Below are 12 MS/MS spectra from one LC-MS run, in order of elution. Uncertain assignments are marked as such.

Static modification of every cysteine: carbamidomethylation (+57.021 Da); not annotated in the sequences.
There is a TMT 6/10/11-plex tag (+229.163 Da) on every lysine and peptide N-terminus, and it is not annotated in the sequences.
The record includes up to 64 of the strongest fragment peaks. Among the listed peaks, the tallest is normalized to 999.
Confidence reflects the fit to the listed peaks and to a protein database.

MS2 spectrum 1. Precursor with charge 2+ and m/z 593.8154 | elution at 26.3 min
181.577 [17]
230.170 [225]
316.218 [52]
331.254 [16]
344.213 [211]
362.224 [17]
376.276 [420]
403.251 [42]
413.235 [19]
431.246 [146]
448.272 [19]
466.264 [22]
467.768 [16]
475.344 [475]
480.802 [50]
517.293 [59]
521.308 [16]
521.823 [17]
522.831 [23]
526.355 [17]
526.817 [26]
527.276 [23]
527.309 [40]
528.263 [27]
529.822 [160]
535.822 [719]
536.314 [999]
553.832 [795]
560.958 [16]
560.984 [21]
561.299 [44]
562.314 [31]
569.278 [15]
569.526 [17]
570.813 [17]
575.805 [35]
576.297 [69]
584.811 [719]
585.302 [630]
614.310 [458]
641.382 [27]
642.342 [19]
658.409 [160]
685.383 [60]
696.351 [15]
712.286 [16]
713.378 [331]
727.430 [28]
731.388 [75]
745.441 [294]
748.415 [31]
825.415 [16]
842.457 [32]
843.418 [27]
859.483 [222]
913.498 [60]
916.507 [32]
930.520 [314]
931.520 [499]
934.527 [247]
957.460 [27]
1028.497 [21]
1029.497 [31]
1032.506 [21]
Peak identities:
tag ion 230.17
a1 316.22
b1 344.21
y1 376.28
a2 403.25
b2-H2O 413.24
b2 431.25
p-H2O(2+) 584.81
p-NH3(2+) 585.30
y5-H3PO4 658.41
b6-H3PO4 713.38
y6-H3PO4 745.44
y6-H2O 825.42
y6 843.42
Top hit: NSGVGS[+79.9663]K (confidence 85%)
PTMs: phosphorylation on S6; Theoretical neutral mass: 1185.6160 Da

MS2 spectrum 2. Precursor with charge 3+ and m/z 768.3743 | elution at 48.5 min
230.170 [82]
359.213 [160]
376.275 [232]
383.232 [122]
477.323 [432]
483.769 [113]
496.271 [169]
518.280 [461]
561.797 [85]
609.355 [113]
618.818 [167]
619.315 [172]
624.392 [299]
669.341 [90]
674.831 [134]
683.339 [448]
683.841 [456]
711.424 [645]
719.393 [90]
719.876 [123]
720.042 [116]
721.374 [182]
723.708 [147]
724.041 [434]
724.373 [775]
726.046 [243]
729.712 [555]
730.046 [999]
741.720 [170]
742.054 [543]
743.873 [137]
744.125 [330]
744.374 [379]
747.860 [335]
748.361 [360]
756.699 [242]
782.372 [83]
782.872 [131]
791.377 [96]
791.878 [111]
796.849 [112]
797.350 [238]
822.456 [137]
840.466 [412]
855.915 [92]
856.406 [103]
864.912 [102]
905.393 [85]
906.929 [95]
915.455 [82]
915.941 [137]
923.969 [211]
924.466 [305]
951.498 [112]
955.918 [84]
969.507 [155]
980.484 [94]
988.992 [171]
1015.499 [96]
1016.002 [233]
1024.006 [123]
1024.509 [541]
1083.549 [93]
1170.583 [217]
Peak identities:
tag ion 230.17
b1 359.21
y1 376.28
b4(2+) 383.23
y2 477.32
b6(2+) 483.77
b2 496.27
b7-H3PO4(2+) 518.28
b8-H3PO4(2+) 561.80
b3 609.36
b9-H3PO4(2+) 618.82
b9-H3PO4(2+) isotope 619.32
y3 624.39
b10-H3PO4(2+) 683.34
b10-H3PO4(2+) isotope 683.84
y4 711.42
b11-H3PO4(2+) 747.86
b11-H3PO4(2+) isotope 748.36
b12-H3PO4(2+) 791.38
b12-H3PO4(2+) isotope 791.88
b11(2+) 796.85
y5-H2O 822.46
y5 840.47
b13-H3PO4(2+) 864.91
b13-NH3(2+) 905.39
y14-H3PO4(2+) 923.97
y14-H3PO4(2+) isotope 924.47
y6-H2O 951.50
y6 969.51
y7 1083.55
y8 1170.58
Top hit: EHIRSNS[+79.9663]SNEESFTK (confidence 95%)
PTMs: phosphorylation on S7; Theoretical neutral mass: 2302.0996 Da

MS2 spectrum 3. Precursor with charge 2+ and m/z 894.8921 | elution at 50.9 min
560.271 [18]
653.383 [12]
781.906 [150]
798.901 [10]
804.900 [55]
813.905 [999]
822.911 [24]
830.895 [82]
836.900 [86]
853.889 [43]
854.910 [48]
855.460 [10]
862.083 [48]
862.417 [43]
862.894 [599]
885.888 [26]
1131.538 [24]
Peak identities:
b4-H3PO4 560.27
y3 653.38
y5 855.46
p-CH4SO(2+) 862.89
p-H2O(2+) 885.89
y7 1131.54
Top hit: GM[+15.9949]GS[+79.9663]M[+15.9949]EAMYNK (confidence 85%)
PTMs: oxidation on M2, phosphorylation on S4 and oxidation on M5; Theoretical neutral mass: 1787.7699 Da

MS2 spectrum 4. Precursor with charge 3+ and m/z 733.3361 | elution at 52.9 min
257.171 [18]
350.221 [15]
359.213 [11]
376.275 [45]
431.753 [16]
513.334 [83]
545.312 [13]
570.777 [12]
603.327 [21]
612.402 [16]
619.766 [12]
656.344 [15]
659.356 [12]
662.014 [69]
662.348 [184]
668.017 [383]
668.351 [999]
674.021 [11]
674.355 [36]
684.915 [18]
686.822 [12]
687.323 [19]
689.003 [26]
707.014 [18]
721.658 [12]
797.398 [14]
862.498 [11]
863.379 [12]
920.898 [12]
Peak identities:
y2(2+) 257.17
y4(2+) 350.22
b1 359.21
y1 376.28
y5(2+) 431.75
y2 513.33
b3 545.31
y8(2+) 603.33
y3 612.40
b4 659.36
y9(2+) 686.82
y9(2+) isotope 687.32
y5 862.50
Top hit: ESVNS[+79.9663]S[+79.9663]SQQYSVHK (confidence 80%); or ESVNS[+79.9663]SS[+79.9663]QQYSVHK (confidence 10%)
These differ only in where the modification sits.

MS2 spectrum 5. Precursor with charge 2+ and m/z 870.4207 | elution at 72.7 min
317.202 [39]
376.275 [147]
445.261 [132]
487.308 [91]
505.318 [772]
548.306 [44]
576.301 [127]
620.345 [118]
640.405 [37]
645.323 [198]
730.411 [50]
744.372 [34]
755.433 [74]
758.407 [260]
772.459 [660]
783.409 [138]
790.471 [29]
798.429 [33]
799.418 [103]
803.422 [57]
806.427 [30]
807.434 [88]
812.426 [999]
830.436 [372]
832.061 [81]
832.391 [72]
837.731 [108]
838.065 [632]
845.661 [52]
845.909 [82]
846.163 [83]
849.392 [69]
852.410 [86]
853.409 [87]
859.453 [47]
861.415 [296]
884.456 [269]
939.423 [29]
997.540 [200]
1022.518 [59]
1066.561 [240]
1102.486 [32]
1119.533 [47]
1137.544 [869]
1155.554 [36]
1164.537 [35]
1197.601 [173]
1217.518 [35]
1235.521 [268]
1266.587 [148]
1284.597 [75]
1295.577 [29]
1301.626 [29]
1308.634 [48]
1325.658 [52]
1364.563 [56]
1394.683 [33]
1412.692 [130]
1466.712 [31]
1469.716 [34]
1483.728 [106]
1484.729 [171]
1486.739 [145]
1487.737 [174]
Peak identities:
b1 317.20
y1 376.28
b2 445.26
y2-H2O 487.31
y2 505.32
a3 548.31
b3 576.30
y3 620.35
b4-H3PO4 645.32
b5-H3PO4 758.41
y4 783.41
b6-H3PO4 859.45
p-H2O(2+) 861.42
y5 884.46
b6-H2O 939.42
y6 997.54
b7-H3PO4 1022.52
y7-H3PO4 1066.56
b7-H2O 1102.49
b8-H3PO4 1137.54
y7 1164.54
y8-H3PO4 1197.60
b8-H2O 1217.52
b8 1235.52
b9-H3PO4 1266.59
y8 1295.58
y9-H3PO4 1325.66
b9 1364.56
Top hit: SQMS[+79.9663]ITYDEK (confidence 99%)
PTMs: phosphorylation on S4; Theoretical neutral mass: 1738.8254 Da

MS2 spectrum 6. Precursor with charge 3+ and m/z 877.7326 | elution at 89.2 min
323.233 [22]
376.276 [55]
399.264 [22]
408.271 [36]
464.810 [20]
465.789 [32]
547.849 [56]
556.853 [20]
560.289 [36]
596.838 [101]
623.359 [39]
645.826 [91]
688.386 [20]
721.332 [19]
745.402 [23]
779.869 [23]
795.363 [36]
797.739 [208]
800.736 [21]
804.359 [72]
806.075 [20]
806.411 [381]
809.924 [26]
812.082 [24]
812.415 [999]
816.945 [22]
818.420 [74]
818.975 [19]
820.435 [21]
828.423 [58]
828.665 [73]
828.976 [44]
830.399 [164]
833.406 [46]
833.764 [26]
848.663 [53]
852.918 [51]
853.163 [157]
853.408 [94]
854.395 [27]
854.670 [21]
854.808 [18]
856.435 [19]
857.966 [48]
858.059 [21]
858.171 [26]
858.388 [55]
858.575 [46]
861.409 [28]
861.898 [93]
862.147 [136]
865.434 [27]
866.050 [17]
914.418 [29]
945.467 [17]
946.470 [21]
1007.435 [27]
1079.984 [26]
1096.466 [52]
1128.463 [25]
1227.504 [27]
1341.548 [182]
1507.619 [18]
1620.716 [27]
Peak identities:
y3(2+) 323.23
y1 376.28
y5-H3PO4(2+) 408.27
y6-H3PO4(2+) 464.81
b3 560.29
y8-H3PO4(2+) 596.84
y8(2+) 645.83
b5 804.36
y12-H3PO4(2+) 865.43
y12(2+) 914.42
b7 1096.47
b16(2+) 1128.46
b8 1227.50
b9 1341.55
b11-H3PO4 1507.62
b12-H3PO4 1620.72
Top hit: QSDEDYEMNPS[+79.9663]ITS[+79.9663]LRK (confidence 70%); or QSDEDYEMNPS[+79.9663]IT[+79.9663]SLRK (confidence 30%)
These differ only in where the modification sits.

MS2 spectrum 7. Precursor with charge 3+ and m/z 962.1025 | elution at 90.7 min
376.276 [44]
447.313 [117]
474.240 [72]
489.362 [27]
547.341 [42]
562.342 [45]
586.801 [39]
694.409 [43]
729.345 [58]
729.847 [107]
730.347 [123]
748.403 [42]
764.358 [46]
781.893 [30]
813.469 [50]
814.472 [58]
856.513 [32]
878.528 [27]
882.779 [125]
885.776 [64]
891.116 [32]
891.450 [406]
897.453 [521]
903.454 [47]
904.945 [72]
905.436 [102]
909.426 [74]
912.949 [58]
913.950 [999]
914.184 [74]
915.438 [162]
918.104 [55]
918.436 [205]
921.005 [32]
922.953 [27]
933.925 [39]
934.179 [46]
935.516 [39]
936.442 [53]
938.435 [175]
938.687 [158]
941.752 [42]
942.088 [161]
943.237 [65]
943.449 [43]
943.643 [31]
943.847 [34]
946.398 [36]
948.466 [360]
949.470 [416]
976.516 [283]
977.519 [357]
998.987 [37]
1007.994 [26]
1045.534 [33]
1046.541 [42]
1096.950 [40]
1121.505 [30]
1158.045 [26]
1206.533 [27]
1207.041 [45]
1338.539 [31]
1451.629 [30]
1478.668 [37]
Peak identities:
y1 376.28
b2 474.24
y3 547.34
y4 694.41
b13(2+) 729.35
y6 878.53
y7 1045.53
y7 isotope 1046.54
Top hit: EDGNEGALRGGGDS[+79.9663]NTS[+79.9663]ALFGNK (confidence 60%); or EDGNEGALRGGGDSNT[+79.9663]S[+79.9663]ALFGNK (confidence 25%)
These differ only in where the modification sits.

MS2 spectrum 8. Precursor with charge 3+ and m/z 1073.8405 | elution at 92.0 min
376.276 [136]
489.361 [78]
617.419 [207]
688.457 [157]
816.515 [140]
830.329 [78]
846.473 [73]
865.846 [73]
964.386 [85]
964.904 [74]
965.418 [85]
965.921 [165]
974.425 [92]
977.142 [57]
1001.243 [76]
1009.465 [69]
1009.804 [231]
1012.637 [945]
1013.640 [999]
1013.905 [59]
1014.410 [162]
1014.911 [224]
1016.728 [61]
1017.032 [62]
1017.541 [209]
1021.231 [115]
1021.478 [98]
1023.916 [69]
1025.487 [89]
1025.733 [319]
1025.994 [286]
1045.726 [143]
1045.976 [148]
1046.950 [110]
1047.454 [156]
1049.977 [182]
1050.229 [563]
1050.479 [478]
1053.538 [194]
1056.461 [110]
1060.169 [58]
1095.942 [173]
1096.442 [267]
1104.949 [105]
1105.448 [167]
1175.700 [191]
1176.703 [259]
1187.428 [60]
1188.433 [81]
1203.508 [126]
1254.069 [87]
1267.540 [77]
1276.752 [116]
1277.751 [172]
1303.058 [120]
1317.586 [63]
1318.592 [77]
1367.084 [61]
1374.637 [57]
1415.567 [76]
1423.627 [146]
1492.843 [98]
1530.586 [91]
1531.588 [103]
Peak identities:
y1 376.28
y2 489.36
y4 617.42
y5 688.46
y6 816.52
b6-H3PO4 974.43
y8 1012.64
y8 isotope 1013.64
b16-H2O(2+) 1013.91
b17-NH3(2+) 1095.94
b17-NH3(2+) isotope 1096.44
y9 1175.70
y9 isotope 1176.70
b7 1187.43
b7 isotope 1188.43
y10 1276.75
y10 isotope 1277.75
Top hit: S[+79.9663]DHEMYDNIDAGASQTYPVQAGAIK (confidence 75%); or SDHEMYDNIDAGAS[+79.9663]QTYPVQAGAIK (confidence 10%)
These differ only in where the modification sits.

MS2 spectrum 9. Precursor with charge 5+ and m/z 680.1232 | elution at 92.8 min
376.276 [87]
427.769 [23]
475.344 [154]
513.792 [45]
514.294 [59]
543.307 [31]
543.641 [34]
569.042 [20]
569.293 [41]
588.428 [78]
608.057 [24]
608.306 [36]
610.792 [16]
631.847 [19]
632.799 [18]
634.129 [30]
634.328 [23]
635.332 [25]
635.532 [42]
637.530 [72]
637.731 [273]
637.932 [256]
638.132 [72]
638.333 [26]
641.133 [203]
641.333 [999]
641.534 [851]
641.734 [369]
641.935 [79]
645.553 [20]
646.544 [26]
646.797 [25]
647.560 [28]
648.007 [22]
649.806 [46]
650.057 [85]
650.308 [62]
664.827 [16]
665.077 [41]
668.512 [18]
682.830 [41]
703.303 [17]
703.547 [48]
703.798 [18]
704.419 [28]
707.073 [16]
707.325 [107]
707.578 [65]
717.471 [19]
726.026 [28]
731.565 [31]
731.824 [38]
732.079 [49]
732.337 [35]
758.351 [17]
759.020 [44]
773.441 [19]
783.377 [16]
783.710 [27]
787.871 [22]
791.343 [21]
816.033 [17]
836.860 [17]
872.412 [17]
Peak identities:
y1 376.28
y5(2+) 427.77
y2 475.34
y7(2+) 513.79
y10(3+) 543.31
y10(3+) isotope 543.64
y3 588.43
b4 704.42
y4 717.47
b5-H3PO4 773.44
Top hit: VLFDS[+79.9663]S[+79.9663]SEREDDEKDGDHEIVK (confidence 40%); or VLFDS[+79.9663]SS[+79.9663]EREDDEKDGDHEIVK (confidence 35%); or VLFDSS[+79.9663]S[+79.9663]EREDDEKDGDHEIVK (confidence 15%)
These differ only in where the modification sits.

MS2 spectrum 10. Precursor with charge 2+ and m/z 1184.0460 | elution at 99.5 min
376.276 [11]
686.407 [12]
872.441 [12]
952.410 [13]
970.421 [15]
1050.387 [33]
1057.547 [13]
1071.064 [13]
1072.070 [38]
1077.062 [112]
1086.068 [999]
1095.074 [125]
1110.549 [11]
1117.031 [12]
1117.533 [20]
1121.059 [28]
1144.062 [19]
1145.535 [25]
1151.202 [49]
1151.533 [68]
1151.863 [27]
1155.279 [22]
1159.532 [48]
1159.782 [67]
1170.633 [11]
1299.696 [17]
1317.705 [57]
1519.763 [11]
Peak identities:
y1 376.28
y3 686.41
b6-H3PO4 952.41
b6 1050.39
y6 1057.55
y7 1170.63
y8-H2O 1299.70
y8 1317.71
y10 1519.76
Top hit: QRS[+79.9663]S[+79.9663]SDFIQNEYFK (confidence 65%); or QRS[+79.9663]SS[+79.9663]DFIQNEYFK (confidence 10%); or QRSS[+79.9663]S[+79.9663]DFIQNEYFK (confidence 10%)
These differ only in where the modification sits.

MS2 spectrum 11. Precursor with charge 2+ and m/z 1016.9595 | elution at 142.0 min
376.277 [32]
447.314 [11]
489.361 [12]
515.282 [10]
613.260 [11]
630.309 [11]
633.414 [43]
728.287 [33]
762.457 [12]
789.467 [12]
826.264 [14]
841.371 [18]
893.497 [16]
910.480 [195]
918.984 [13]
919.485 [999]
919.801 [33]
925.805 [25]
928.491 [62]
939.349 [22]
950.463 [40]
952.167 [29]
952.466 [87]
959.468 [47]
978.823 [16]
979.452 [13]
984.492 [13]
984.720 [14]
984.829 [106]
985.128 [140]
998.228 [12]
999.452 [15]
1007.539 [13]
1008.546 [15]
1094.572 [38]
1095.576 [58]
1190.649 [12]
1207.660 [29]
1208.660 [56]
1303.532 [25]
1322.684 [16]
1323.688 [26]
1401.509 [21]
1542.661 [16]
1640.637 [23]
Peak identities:
y1 376.28
y2 489.36
b3-H3PO4 613.26
y4 633.41
b4-H3PO4 728.29
y5 762.46
b4 826.26
b5-H3PO4 841.37
y6 893.50
b5 939.35
y7 1007.54
y7 isotope 1008.55
y8 1094.57
y9 1207.66
y10 1322.68
Top hit: S[+79.9663]FS[+79.9663]DISNMEGSLK (confidence 90%)
PTMs: phosphorylation on S1 and phosphorylation on S3; Theoretical neutral mass: 2031.9031 Da

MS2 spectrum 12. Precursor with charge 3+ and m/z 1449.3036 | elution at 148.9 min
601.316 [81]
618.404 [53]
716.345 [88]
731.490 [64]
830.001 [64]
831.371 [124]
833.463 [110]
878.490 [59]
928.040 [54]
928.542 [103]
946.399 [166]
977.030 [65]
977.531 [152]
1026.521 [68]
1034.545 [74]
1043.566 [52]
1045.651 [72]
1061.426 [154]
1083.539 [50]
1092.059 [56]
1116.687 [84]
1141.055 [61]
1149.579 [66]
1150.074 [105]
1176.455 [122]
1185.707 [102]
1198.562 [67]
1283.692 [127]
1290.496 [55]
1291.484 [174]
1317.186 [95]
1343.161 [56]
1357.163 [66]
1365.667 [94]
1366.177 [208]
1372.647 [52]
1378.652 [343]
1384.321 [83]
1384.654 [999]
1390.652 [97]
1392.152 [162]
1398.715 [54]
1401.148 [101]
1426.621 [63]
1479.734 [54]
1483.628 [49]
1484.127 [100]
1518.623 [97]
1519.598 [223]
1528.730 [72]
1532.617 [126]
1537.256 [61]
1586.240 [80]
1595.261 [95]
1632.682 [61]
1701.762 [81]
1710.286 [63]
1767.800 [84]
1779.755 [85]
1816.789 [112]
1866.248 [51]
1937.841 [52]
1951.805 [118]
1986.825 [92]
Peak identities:
b5 601.32
y3 618.40
b6 716.35
y4 731.49
b7 831.37
y11(2+) 878.49
b8 946.40
y13-H3PO4(2+) 977.03
y14-H3PO4(2+) 1034.55
y7 1045.65
b9 1061.43
y14(2+) 1083.54
y15-H3PO4(2+) 1092.06
y8 1116.69
y15(2+) 1141.06
y16-H3PO4(2+) 1149.58
y16-H3PO4(2+) isotope 1150.07
y9-H3PO4 1185.71
y16(2+) 1198.56
y9 1283.69
b11 1290.50
y20-H3PO4(2+) 1365.67
y20-H3PO4(2+) isotope 1366.18
y10 1398.72
y22-H3PO4(2+) 1479.73
b13 1518.62
y22(2+) 1528.73
y23-H3PO4(2+) 1537.26
y23(2+) 1586.24
Top hit: AAGGDDDDDNDIDLFGDDDDNT[+79.9663]KDS[+79.9663]ASNLLLEK (confidence 98%)
PTMs: phosphorylation on T22 and phosphorylation on S25; Theoretical neutral mass: 4344.8928 Da

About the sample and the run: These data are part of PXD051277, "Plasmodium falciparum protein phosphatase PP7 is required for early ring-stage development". The sample was sourced from Plasmodium falciparum 3D7. Saponin-lysed schizont pellets, urea lysis, LysC/trypsin digestion, TMT10plex labelling and pooling, SMOAC (TiO2 then Fe-NTA) phosphopeptide enrichment, basic reversed-phase fractionation; Orbitrap Eclipse with HCD MS2 or SPS-MS3 acquisition. Experimental condition: strain: 3D7 DiCre PP7-HA:loxP; material: schizonts (saponin-lysed parasite pellet); medium: RPMI 1640 with Albumax II in human erythrocytes; extract: SMOAC phosphopeptide enrichment, basic reversed-phase fractionation; tmt channels: vehicle (DMSO) vs rapamycin-induced PP7 disruption, 5 each; fraction: fraction 4. enzyme=trypsin. Acquisition details: instrument Orbitrap Eclipse, fragmentation CID.